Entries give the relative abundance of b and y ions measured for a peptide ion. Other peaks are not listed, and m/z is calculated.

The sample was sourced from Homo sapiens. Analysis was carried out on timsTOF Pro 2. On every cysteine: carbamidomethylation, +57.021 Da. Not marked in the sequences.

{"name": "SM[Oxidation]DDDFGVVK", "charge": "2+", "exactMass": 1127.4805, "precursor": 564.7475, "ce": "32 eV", "ms2": [[345.250, 70, "y3"], [350.102, 30, "b3"], [402.271, 49, "y4"], [465.129, 62, "b4"], [549.340, 100, "y5"], [580.156, 42, "b5"], [664.366, 58, "y6"], [727.224, 48, "b6"], [779.393, 42, "y7"], [784.245, 27, "b7"], [883.314, 33, "b8"], [894.420, 56, "y8"], [982.382, 37, "b9"]]}

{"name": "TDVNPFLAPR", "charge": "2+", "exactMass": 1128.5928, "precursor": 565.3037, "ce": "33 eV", "ms2": [[217.082, 22, "b2"], [272.172, 30, "y2"], [316.150, 45, "b3"], [343.209, 24, "y3"], [430.193, 25, "b4"], [456.293, 30, "y4"], [603.361, 31, "y5"], [674.314, 21, "b6"], [700.414, 100, "y6"], [814.457, 62, "y7"], [858.436, 20, "b8"], [913.525, 24, "y8"]]}

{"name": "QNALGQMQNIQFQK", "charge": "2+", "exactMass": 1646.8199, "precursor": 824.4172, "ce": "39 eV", "ms2": [[243.109, 61, "b2"], [314.146, 81, "b3"], [484.251, 64, "b5"], [550.298, 100, "y4"], [663.382, 51, "y5"], [777.425, 32, "y6"], [985.452, 87, "b9"], [1036.524, 75, "y8"], [1221.604, 60, "y10"]]}

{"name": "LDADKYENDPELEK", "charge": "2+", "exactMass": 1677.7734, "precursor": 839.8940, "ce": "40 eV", "ms2": [[389.239, 77, "y3"], [415.182, 83, "b4"], [543.277, 60, "b5"], [615.335, 99, "y5"], [706.341, 100, "b6"], [730.362, 51, "y6"], [844.405, 27, "y7"], [1064.453, 67, "b9"], [1136.511, 51, "y9"], [1403.633, 64, "b12"]]}

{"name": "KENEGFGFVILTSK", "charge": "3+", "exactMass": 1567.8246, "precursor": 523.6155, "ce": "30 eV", "ms2": [[335.193, 41, "y3"], [448.277, 59, "y4"], [501.230, 47, "b4"], [558.252, 22, "b5"], [561.361, 40, "y5"], [660.429, 100, "y6"], [705.320, 50, "b6"], [762.342, 35, "b7"], [864.519, 26, "y8"]]}

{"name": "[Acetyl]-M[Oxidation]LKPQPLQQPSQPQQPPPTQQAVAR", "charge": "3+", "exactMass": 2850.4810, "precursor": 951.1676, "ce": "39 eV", "ms2": [[303.137, 49, "b2"], [345.224, 9, "y3"], [431.232, 47, "b3"], [532.796, 96, "y10^2+"], [544.320, 23, "y5"], [561.802, 62, "b9^2+"], [596.825, 30, "y11^2+"], [656.344, 31, "b5"], [709.381, 100, "y13^2+"], [773.410, 35, "y14^2+"], [865.453, 32, "y16^2+"], [866.480, 19, "b7"], [870.479, 45, "y8"], [894.459, 42, "b15^2+"], [929.482, 39, "y17^2+"], [967.532, 32, "y9"], [994.539, 32, "b8"], [1064.585, 39, "y10"], [1122.598, 15, "b9"], [1306.682, 11, "b11"], [1434.741, 37, "b12"]]}

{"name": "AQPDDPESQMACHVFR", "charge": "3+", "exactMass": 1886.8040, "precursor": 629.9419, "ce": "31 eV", "ms2": [[322.187, 45, "y2"], [421.256, 30, "y3"], [524.744, 42, "y8^2+"], [558.315, 40, "y4"], [568.260, 36, "y9^2+"], [624.262, 54, "b6"], [681.308, 64, "y11^2+"], [718.345, 33, "y5"], [738.822, 31, "y12^2+"], [789.382, 26, "y6"], [796.335, 36, "y13^2+"], [844.861, 100, "y14^2+"], [920.423, 24, "y7"], [1135.514, 20, "y9"], [1264.556, 18, "y10"], [1361.609, 20, "y11"]]}

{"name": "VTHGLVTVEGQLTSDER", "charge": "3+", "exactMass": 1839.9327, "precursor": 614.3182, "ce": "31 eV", "ms2": [[304.162, 77, "y2"], [404.240, 93, "b8^2+"], [419.188, 97, "y3"], [468.761, 63, "b9^2+"], [506.221, 100, "y4"], [508.288, 67, "b5"], [561.301, 98, "b11^2+"], [607.268, 73, "y5"], [607.356, 59, "b6"], [708.404, 77, "b7"], [720.352, 83, "y6"], [807.472, 48, "b8"], [848.411, 52, "y7"], [905.432, 50, "y8"], [993.536, 57, "b10"], [1034.475, 99, "y9"], [1121.595, 62, "b11"]]}

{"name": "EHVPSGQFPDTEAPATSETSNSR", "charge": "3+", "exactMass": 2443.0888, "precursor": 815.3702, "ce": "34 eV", "ms2": [[267.109, 59, "b2"], [366.177, 36, "b3"], [376.194, 46, "y3"], [463.226, 49, "y4"], [463.230, 47, "b4"], [525.247, 100, "y10^2+"], [547.749, 52, "b10^2+"], [560.765, 39, "y11^2+"], [564.274, 38, "y5"], [598.273, 82, "b11^2+"], [607.283, 38, "b6"], [662.794, 47, "b12^2+"], [675.810, 57, "y13^2+"], [693.316, 41, "y6"], [698.312, 44, "b13^2+"], [735.342, 30, "b7"], [746.839, 36, "b14^2+"], [780.348, 56, "y7"], [781.850, 44, "y15^2+"], [782.357, 56, "b15^2+"], [832.881, 66, "b16^2+"], [855.384, 53, "y16^2+"], [881.396, 35, "y8"], [882.410, 32, "b8"], [952.433, 33, "y9"], [1039.967, 45, "y20^2+"], [1049.486, 62, "y10"], [1120.523, 14, "y11"], [1249.566, 43, "y12"], [1324.580, 25, "b12"], [1395.618, 28, "b13"], [1465.640, 22, "y14"], [1562.693, 34, "y15"]]}